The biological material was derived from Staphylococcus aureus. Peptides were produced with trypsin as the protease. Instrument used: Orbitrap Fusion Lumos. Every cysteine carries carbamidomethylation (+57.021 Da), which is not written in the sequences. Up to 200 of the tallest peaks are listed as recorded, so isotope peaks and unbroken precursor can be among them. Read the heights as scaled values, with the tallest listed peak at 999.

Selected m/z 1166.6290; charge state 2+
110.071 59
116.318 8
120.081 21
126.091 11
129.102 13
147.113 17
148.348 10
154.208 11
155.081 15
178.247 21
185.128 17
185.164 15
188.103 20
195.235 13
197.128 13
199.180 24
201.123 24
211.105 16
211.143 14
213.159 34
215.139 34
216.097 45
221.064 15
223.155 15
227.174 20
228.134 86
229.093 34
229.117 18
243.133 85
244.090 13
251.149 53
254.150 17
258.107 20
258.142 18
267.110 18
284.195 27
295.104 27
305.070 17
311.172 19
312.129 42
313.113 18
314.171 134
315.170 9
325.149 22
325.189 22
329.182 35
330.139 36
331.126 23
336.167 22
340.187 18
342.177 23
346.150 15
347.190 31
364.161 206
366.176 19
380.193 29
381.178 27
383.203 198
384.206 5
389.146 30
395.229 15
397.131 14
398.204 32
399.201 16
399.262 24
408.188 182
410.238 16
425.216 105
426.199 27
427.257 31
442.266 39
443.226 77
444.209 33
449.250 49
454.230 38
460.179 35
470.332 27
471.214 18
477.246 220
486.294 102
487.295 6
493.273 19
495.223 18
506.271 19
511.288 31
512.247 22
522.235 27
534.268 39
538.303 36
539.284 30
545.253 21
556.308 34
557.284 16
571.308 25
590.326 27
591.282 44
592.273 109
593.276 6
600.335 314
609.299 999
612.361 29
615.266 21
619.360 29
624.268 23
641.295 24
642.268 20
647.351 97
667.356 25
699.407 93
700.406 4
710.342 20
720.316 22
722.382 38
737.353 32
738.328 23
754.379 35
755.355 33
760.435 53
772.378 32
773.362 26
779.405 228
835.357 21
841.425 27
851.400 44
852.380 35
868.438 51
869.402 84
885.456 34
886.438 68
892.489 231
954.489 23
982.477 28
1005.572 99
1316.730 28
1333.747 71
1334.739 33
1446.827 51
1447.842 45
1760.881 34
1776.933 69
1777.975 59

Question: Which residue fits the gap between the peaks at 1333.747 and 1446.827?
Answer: They sit 113.080 apart, and that matches leucine or isoleucine (L/I) (residue mass 113.084).

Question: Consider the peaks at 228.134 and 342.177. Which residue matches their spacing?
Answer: The residue mass of asparagine (N) is 114.043, which matches the gap of 114.043.

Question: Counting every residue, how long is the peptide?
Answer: The peptide is 21 residues long.

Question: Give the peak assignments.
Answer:
m/z 609.299: y5
m/z 892.489: y8
m/z 779.405: y7
m/z 477.246: int(IPEH)
m/z 364.161: int(PEH)
m/z 383.203: y3
m/z 592.273: y5-NH3
m/z 425.216: b4-H2O
m/z 1005.572: y9
m/z 228.134: b2
m/z 243.133: int(EI)
m/z 869.402: b8-NH3
m/z 443.226: b4
m/z 1333.747: y12
m/z 1776.933: y16
m/z 110.071: H immonium
m/z 251.149: int(HL)
m/z 1446.827: y13
m/z 1447.842: y13 13C
m/z 216.097: int(NT)
m/z 591.282: y5-H2O
m/z 312.129: int(NNT-H2O)
m/z 442.266: int(INTL)
m/z 722.382: y6
m/z 538.303: b5-H2O
m/z 330.139: int(NNT)
m/z 329.182: int(NTL)
m/z 556.308: b5
m/z 215.139: int(TL)
m/z 229.093: int(NN)
m/z 444.209: int(LSNE)
m/z 1334.739: y12 13C
m/z 539.284: b5-NH3
m/z 380.193: int(EHL)
m/z 982.477: b9-NH3
m/z 1316.730: y12-NH3
m/z 426.199: b4-NH3
m/z 284.195: int(IIG)
m/z 201.123: int(LS)
m/z 199.180: int(LI-CO)
m/z 331.126: int(SNE)
m/z 342.177: b3
m/z 512.247: y4
m/z 325.149: b3-NH3
m/z 188.103: int(NT-CO)
m/z 227.174: int(LI)
m/z 311.172: int(NTL-H2O)
m/z 366.176: y3-NH3
m/z 229.117: y2-NH3
m/z 313.113: int(SNE-H2O)
m/z 340.187: int(IPE)
m/z 495.223: y4-NH3
m/z 267.110: int(EH)
m/z 211.105: b2-NH3
m/z 346.150: int(PEH-H2O)
m/z 223.155: int(HL-CO)
m/z 211.143: int(IP)
m/z 244.090: int(NE)
m/z 197.128: int(TL-H2O)
m/z 593.276: y5-NH3 13C
m/z 384.206: y3 13C

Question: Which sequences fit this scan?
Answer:
1. LNNTLSNEINTLIIGIPEHLN	98%